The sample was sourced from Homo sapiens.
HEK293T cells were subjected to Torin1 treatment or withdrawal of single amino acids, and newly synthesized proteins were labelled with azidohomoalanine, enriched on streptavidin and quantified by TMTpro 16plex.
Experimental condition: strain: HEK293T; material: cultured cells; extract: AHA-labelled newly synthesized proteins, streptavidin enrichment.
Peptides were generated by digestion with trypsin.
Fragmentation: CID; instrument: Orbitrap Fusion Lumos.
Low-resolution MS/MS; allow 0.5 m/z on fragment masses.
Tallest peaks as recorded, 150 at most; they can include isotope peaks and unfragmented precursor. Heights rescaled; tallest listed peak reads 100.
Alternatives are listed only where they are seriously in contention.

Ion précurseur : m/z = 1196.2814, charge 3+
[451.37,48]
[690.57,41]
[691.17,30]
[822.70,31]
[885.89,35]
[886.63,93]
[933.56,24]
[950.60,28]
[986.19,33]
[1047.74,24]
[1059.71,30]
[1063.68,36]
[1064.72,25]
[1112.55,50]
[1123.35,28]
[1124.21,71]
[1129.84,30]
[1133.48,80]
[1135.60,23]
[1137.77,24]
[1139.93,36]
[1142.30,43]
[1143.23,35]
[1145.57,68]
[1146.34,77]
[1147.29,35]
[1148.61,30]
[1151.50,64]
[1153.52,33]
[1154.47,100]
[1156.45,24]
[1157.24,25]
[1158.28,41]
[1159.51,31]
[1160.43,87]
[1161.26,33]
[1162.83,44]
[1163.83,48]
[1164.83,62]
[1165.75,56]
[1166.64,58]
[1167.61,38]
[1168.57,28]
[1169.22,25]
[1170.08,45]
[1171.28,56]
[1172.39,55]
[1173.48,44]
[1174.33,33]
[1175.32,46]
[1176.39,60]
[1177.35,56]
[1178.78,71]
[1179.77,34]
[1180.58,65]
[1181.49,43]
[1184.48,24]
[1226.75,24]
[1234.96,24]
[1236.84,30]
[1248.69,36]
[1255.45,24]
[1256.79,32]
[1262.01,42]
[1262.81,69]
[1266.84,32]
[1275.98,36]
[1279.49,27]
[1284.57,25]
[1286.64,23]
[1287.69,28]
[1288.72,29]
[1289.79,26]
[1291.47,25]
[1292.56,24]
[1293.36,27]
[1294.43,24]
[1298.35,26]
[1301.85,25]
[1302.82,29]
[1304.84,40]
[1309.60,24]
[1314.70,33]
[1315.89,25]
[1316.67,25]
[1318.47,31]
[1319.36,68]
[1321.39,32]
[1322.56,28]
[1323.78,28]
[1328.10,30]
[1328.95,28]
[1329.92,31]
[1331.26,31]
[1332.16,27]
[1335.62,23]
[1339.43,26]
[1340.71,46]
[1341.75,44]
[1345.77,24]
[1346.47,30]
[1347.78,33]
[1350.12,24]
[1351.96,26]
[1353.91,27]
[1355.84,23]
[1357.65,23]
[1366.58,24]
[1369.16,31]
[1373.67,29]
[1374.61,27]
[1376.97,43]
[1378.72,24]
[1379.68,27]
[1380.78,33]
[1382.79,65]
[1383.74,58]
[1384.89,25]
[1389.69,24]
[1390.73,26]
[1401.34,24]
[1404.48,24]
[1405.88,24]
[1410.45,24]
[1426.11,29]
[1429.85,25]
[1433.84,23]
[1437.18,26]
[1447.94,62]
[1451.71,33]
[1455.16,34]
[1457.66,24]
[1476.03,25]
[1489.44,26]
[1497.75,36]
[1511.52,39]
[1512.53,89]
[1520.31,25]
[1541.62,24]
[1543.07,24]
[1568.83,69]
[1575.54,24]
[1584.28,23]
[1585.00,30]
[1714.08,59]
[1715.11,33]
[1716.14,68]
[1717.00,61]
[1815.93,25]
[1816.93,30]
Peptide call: (tmtpro)-DESYRPIVDYIDAQFENYLQEELK(tmtpro) picked at isotope +1
How sure: 65%
Next best: (tmtpro)-DESYRPIVDYIDAQ(deam)FENYLQEELK(tmtpro) [20%]
The 1 Da shift has two readings: isotope or deamidation.
Protein: Septin-8 (SEPTIN8, Q92599)
Location: 114-137
Ion assignments for the first candidate:
mz,ion
451.37,y1
822.70,y4
950.60,y5
1063.68,y6
1226.75,y7
1340.71,y8
1815.93,y12
1476.03,y21++
1584.28,y23++
1379.68,b9
690.57,b9++
885.89,b12++
1180.58,b17++
1262.01,b18++
1382.79,b20++
933.56,y5-NH3
1064.72,y6 isotope
1341.75,y8 isotope
1816.93,y12 isotope